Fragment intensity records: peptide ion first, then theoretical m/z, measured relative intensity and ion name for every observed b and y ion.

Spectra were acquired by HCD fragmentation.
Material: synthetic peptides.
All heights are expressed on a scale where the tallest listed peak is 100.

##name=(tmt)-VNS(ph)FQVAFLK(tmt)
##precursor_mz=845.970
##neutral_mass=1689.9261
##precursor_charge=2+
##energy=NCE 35
376.276/100 (y1)
707.465/75 (y4)
329.239/73 (b1)
489.360/54 (y2)
443.282/52 (b2)
636.428/52 (y3)
1081.661/29 (y7)
934.592/22 (y6)
885.407/15 (b5)
984.475/12 (b6)
1055.512/7 (b7)
1202.581/7 (b8)
1248.659/3 (y8)
1315.665/3 (b9)
1362.702/3 (y9)

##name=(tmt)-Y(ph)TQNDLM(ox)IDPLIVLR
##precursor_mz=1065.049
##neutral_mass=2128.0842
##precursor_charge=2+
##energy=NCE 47
710.492/100 (y6)
175.119/36 (y1)
931.376/31 (b5)
473.200/26 (b1)
702.306/10 (b3)
574.248/9 (b2)
288.203/8 (y2)
387.271/6 (y3)
816.349/6 (b4)
1044.460/5 (b6)
500.355/4 (y4)

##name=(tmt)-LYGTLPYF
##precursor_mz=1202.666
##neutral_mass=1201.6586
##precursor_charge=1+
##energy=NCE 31
664.387/100 (b4)
777.471/52 (b5)
343.254/38 (b1)
563.339/24 (b3)
506.318/23 (b2)
426.202/10 (y3)
1037.587/4 (b7)
329.150/3 (y2)
874.524/2 (b6)

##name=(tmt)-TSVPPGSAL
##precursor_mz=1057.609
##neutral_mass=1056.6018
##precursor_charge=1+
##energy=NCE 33
541.298/100 (y6)
517.318/63 (b3)
418.250/31 (b2)
444.245/10 (y5)
331.218/6 (b1)
614.371/5 (b4)
855.477/3 (b7)
768.445/2 (b6)
926.514/2 (b8)

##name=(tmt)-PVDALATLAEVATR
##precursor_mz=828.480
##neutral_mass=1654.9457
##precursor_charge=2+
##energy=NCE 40
541.318/100 (b3)
175.119/50 (y1)
446.272/47 (y4)
1115.642/43 (y11)
612.355/35 (b4)
725.440/26 (b5)
796.477/23 (b6)
426.291/22 (b2)
897.524/18 (b7)
347.204/11 (y3)
931.521/11 (y9)
1230.669/10 (y12)
276.167/9 (y2)
646.352/8 (y6)
860.484/8 (y8)
1044.605/8 (y10)
759.436/7 (y7)
1081.646/7 (b9)
1210.688/6 (b10)
327.223/5 (b1)
575.315/4 (y5)
1010.608/4 (b8)
1329.737/4 (y13)
1309.756/1 (b11)

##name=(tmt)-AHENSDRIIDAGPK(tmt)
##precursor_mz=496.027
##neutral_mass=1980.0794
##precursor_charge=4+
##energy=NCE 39
376.276/100 (y1)
690.857/79 (b10++)
237.168/68 (y2++)
473.328/57 (y2)
438.266/42 (b2)
460.907/32 (b10+++)
520.260/29 (b7++)
301.207/25 (b1)
530.350/21 (y3)
219.637/17 (b2++)
601.387/16 (y4)
754.886/16 (b12++)
284.158/14 (b3++)
650.875/12 (y10++)
347.175/11 (b7+++)
341.180/9 (b4++)
707.896/9 (y11++)
576.802/8 (b8++)
607.359/8 (y9++)
633.344/8 (b9++)
265.679/7 (y3++)
567.309/7 (b3)
549.845/6 (y8++)
716.414/6 (y5)
384.870/5 (b8+++)
883.411/4 (b6)
422.565/3 (b9+++)
484.586/3 (b11+++)
681.352/3 (b4)
772.418/3 (y12++)
442.209/2 (b6++)
829.498/2 (y6)